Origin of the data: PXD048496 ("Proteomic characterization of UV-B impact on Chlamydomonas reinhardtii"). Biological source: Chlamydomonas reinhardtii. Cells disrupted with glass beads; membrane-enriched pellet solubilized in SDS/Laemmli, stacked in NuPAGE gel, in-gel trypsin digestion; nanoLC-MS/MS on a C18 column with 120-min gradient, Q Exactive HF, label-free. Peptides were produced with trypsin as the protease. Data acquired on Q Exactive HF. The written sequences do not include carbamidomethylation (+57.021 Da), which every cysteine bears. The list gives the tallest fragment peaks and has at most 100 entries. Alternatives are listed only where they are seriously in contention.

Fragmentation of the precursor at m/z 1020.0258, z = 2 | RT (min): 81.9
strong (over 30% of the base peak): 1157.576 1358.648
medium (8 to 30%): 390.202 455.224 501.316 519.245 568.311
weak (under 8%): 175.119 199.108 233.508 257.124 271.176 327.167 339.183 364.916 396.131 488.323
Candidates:
#1 (fo)-AVQQLLSNPEAGAEDTVLR, 0.40
#2 another sequence or form, 0.60
Fragment assignments:
175.119  y1
199.108  b2
257.124  int(QQ)
271.176  y2-NH3
327.167  b3
455.224  b4
488.323  y4
568.311  b5
1157.576  y11
1358.648  y13